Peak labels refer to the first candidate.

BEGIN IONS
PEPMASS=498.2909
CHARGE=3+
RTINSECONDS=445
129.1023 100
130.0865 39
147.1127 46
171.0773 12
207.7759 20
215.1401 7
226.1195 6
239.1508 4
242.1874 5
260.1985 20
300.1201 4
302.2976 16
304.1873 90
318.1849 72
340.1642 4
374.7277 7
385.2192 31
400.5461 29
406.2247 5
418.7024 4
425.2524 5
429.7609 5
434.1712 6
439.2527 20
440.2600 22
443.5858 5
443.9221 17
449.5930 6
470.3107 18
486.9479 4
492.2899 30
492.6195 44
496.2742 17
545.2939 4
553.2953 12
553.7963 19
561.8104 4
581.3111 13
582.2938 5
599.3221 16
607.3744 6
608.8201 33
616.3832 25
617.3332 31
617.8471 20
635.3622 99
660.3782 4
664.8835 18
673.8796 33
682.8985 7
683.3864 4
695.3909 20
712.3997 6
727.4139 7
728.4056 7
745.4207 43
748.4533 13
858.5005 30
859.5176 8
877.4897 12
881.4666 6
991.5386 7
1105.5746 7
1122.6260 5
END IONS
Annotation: 147.1127 y(1) +K, 260.1985 y(2) +L, 616.3832 y(5) +NNK, 745.4207 y(6) +E, 858.5005 y(7) +L, 429.7609 y(7)++, 385.2192 b(3) +VRE, 635.3622 b(5) +IH, 318.1849 b(5)++, 748.4533 b(6) +L, 374.7277 b(6)++, 877.4897 b(7) +E, 439.2527 b(7)++, 991.5386 b(8) +N, 496.2742 b(8)++, 1105.5746 b(9) +N, 553.2953 b(9)++, 617.3332 b(10)++ +K, 673.8796 b(11)++ +L, 129.1023 y(1)-H2O, 130.0865 y(1)-NH3, 242.1874 y(2)-H2O, 727.4139 y(6)-H2O, 728.4056 y(6)-NH3, 239.1508 b(2)-NH3, 608.8201 b(10)-NH3++, 664.8835 b(11)-H2O++, 492.2899 precursor-H2O+++, 492.6195 precursor-NH3+++
First choice: VREIHLENNKLK (very strong)
Monoisotopic mass: 1491.8522 Da; Precursor mass error: -0.9 ppm; Matched intensity: 66%; Bond coverage: 8 of 11; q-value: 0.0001; From protein: Asporin (ASPN, Q9BXN1); Residues the ladder does not order: V1-E3, I4-H5

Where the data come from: Sampled organism(s): Homo sapiens. Experimental condition: material: sural nerve. Peptides were generated by digestion with trypsin. Instrument: Q Exactive HF (fragmentation by HCD).